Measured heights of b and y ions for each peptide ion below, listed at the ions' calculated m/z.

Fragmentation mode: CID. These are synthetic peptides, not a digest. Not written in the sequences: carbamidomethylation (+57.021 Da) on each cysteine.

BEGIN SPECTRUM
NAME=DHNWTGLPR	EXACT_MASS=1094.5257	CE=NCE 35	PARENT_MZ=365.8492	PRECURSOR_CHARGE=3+
| Ion m/z | Abundance [%] | assignment |
| :-: | :-: | :-: |
| 127.050 | 1 | b2++ |
| 175.119 | 4 | y1 |
| 184.072 | 1 | b3++ |
| 193.132 | 4 | y3++ |
| 221.642 | 8 | y4++ |
| 253.093 | 5 | b2 |
| 272.166 | 49 | y5++ |
| 272.172 | 49 | y2 |
| 277.111 | 6 | b4++ |
| 327.635 | 96 | b5++ |
| 356.146 | 59 | b6++ |
| 367.136 | 1 | b3 |
| 385.256 | 8 | y3 |
| 412.688 | 40 | b7++ |
| 422.227 | 2 | y7++ |
| 442.277 | 100 | y4 |
| 461.214 | 2 | b8++ |
| 490.757 | 4 | y8++ |
| 543.325 | 5 | y5 |
| 553.215 | 6 | b4 |
| 654.263 | 5 | b5 |
| 711.284 | 2 | b6 |
| 729.404 | 1 | y6 |
| 824.369 | 1 | b7 |
END SPECTRUM

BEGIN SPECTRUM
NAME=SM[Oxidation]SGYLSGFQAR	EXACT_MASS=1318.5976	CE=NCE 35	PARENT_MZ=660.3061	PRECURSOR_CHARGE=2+
| Ion m/z | Abundance [%] | assignment |
| :-: | :-: | :-: |
| 235.075 | 20 | b2 |
| 246.156 | 12 | y2 |
| 322.107 | 7 | b3 |
| 333.172 | 2 | y6++ |
| 374.215 | 26 | y3 |
| 379.128 | 4 | b4 |
| 471.246 | 3 | y8++ |
| 521.283 | 19 | y4 |
| 542.192 | 32 | b5 |
| 543.272 | 13 | y10++ |
| 578.305 | 91 | y5 |
| 655.276 | 1 | b6 |
| 665.337 | 35 | y6 |
| 742.308 | 20 | b7 |
| 778.421 | 100 | y7 |
| 799.329 | 5 | b8 |
| 941.484 | 22 | y8 |
| 946.398 | 13 | b9 |
| 998.505 | 23 | y9 |
| 1074.456 | 12 | b10 |
| 1085.537 | 92 | y10 |
| 1145.493 | 9 | b11 |
| 1232.573 | 1 | y11 |
END SPECTRUM

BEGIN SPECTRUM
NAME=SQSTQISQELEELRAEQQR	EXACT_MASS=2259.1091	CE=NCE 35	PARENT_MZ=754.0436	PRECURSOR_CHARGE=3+
| Ion m/z | Abundance [%] | assignment |
| :-: | :-: | :-: |
| 216.098 | 2 | b2 |
| 216.122 | 2 | y3++ |
| 303.130 | 2 | b3 |
| 303.178 | 2 | y2 |
| 394.212 | 1 | y6++ |
| 404.178 | 1 | b4 |
| 431.236 | 1 | y3 |
| 450.754 | 1 | y7++ |
| 515.275 | 3 | y8++ |
| 532.236 | 2 | b5 |
| 560.279 | 1 | y4 |
| 579.797 | 3 | y9++ |
| 631.316 | 5 | y5 |
| 636.339 | 3 | y10++ |
| 645.320 | 6 | b6 |
| 700.860 | 5 | y11++ |
| 732.352 | 13 | b7 |
| 764.889 | 2 | y12++ |
| 787.417 | 1 | y6 |
| 808.405 | 53 | y13++ |
| 815.408 | 2 | b14++ |
| 850.926 | 3 | b15++ |
| 860.411 | 4 | b8 |
| 864.947 | 40 | y14++ |
| 900.501 | 3 | y7 |
| 915.447 | 2 | b16++ |
| 928.977 | 26 | y15++ |
| 979.477 | 35 | b17++ |
| 979.500 | 35 | y16++ |
| 989.453 | 2 | b9 |
| 1023.017 | 100 | y17++ |
| 1029.544 | 1 | y8 |
| 1043.506 | 2 | b18++ |
| 1102.537 | 1 | b10 |
| 1158.586 | 1 | y9 |
| 1231.580 | 1 | b11 |
| 1271.670 | 1 | y10 |
| 1360.623 | 1 | b12 |
| 1400.713 | 1 | y11 |
| 1615.803 | 1 | y13 |
END SPECTRUM

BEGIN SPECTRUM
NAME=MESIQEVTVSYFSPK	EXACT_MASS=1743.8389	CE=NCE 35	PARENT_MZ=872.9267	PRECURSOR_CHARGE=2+
| Ion m/z | Abundance [%] | assignment |
| :-: | :-: | :-: |
| 244.166 | 1 | y2 |
| 261.090 | 3 | b2 |
| 331.198 | 21 | y3 |
| 348.122 | 6 | b3 |
| 414.219 | 1 | y7++ |
| 461.206 | 2 | b4 |
| 464.742 | 1 | y8++ |
| 478.266 | 8 | y4 |
| 514.277 | 1 | y9++ |
| 578.798 | 1 | y10++ |
| 589.265 | 8 | b5 |
| 641.329 | 33 | y5 |
| 699.369 | 2 | y12++ |
| 718.308 | 12 | b6 |
| 728.361 | 100 | y6 |
| 742.885 | 5 | y13++ |
| 807.406 | 2 | y14++ |
| 817.376 | 23 | b7 |
| 827.430 | 31 | y7 |
| 918.424 | 7 | b8 |
| 928.477 | 95 | y8 |
| 1017.492 | 20 | b9 |
| 1027.546 | 48 | y9 |
| 1104.524 | 6 | b10 |
| 1156.589 | 42 | y10 |
| 1267.588 | 6 | b11 |
| 1284.647 | 61 | y11 |
| 1397.731 | 14 | y12 |
| 1414.656 | 12 | b12 |
| 1484.763 | 16 | y13 |
| 1501.688 | 7 | b13 |
| 1598.741 | 2 | b14 |
END SPECTRUM

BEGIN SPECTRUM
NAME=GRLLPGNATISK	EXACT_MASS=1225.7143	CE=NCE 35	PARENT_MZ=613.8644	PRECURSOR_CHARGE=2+
| Ion m/z | Abundance [%] | assignment |
| :-: | :-: | :-: |
| 214.130 | 7 | b2 |
| 234.145 | 46 | y2 |
| 317.182 | 1 | y6++ |
| 327.214 | 11 | b3 |
| 347.229 | 18 | y3 |
| 354.711 | 11 | b7++ |
| 390.230 | 15 | b8++ |
| 394.219 | 2 | y8++ |
| 440.298 | 92 | b4 |
| 448.277 | 15 | y4 |
| 497.296 | 3 | b10++ |
| 507.303 | 1 | y10++ |
| 519.314 | 11 | y5 |
| 537.351 | 5 | b5 |
| 540.812 | 10 | b11++ |
| 585.354 | 4 | y11++ |
| 594.372 | 4 | b6 |
| 633.357 | 2 | y6 |
| 690.378 | 6 | y7 |
| 708.415 | 18 | b7 |
| 779.452 | 31 | b8 |
| 787.431 | 75 | y8 |
| 880.500 | 62 | b9 |
| 900.515 | 8 | y9 |
| 993.584 | 100 | b10 |
| 1013.599 | 13 | y10 |
| 1080.616 | 34 | b11 |
END SPECTRUM

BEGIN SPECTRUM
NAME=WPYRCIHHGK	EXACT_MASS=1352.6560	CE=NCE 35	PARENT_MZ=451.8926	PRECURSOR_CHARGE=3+
| Ion m/z | Abundance [%] | assignment |
| :-: | :-: | :-: |
| 147.113 | 8 | y1 |
| 171.100 | 4 | y3++ |
| 204.134 | 4 | y2 |
| 284.139 | 5 | b2 |
| 296.172 | 1 | y5++ |
| 302.156 | 2 | b4++ |
| 341.193 | 6 | y3 |
| 376.187 | 5 | y6++ |
| 382.171 | 4 | b5++ |
| 454.238 | 1 | y7++ |
| 478.252 | 5 | y4 |
| 507.242 | 11 | b7++ |
| 535.769 | 35 | y8++ |
| 575.772 | 31 | b8++ |
| 584.296 | 100 | y9++ |
| 591.336 | 7 | y5 |
| 603.304 | 79 | b4 |
| 751.367 | 1 | y6 |
| 763.334 | 1 | b5 |
| 876.419 | 1 | b6 |
| 907.468 | 1 | y7 |
| 1013.477 | 1 | b7 |
END SPECTRUM

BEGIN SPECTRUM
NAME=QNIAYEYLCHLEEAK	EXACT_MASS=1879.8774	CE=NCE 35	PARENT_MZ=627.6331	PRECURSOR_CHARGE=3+
| Ion m/z | Abundance [%] | assignment |
| :-: | :-: | :-: |
| 218.150 | 11 | y2 |
| 243.109 | 2 | b2 |
| 295.163 | 1 | y5++ |
| 347.193 | 2 | y3 |
| 356.193 | 3 | b3 |
| 363.693 | 4 | y6++ |
| 427.230 | 1 | b4 |
| 443.708 | 5 | y7++ |
| 476.235 | 3 | y4 |
| 500.250 | 7 | y8++ |
| 581.782 | 19 | y9++ |
| 589.319 | 4 | y5 |
| 590.293 | 2 | b5 |
| 646.303 | 54 | y10++ |
| 646.790 | 54 | b10++ |
| 703.332 | 2 | b11++ |
| 719.336 | 1 | b6 |
| 726.378 | 5 | y6 |
| 727.835 | 100 | y11++ |
| 763.353 | 100 | y12++ |
| 767.853 | 2 | b12++ |
| 819.895 | 35 | y13++ |
| 832.375 | 8 | b13++ |
| 867.893 | 4 | b14++ |
| 876.917 | 4 | y14++ |
| 882.399 | 2 | b7 |
| 886.409 | 7 | y7 |
| 995.483 | 1 | b8 |
| 999.493 | 1 | y8 |
| 1155.514 | 1 | b9 |
| 1162.556 | 1 | y9 |
| 1291.599 | 1 | y10 |
END SPECTRUM

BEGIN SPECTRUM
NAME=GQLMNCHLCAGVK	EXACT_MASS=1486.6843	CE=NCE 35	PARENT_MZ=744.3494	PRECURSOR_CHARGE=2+
| Ion m/z | Abundance [%] | assignment |
| :-: | :-: | :-: |
| 246.181 | 2 | y2 |
| 299.171 | 14 | b3 |
| 303.203 | 12 | y3 |
| 324.181 | 3 | y6++ |
| 374.240 | 13 | y4 |
| 421.176 | 1 | b7++ |
| 430.212 | 5 | b4 |
| 529.747 | 19 | y9++ |
| 534.270 | 38 | y5 |
| 544.255 | 7 | b5 |
| 557.733 | 6 | b9++ |
| 593.252 | 4 | b10++ |
| 595.267 | 45 | y10++ |
| 621.762 | 9 | b11++ |
| 647.354 | 39 | y6 |
| 651.809 | 100 | y11++ |
| 671.297 | 15 | b12++ |
| 704.285 | 20 | b6 |
| 784.413 | 38 | y7 |
| 841.344 | 20 | b7 |
| 944.444 | 33 | y8 |
| 954.428 | 26 | b8 |
| 1058.487 | 61 | y9 |
| 1114.459 | 13 | b9 |
| 1185.496 | 18 | b10 |
| 1189.527 | 28 | y10 |
| 1242.518 | 6 | b11 |
| 1302.612 | 18 | y11 |
| 1341.586 | 28 | b12 |
END SPECTRUM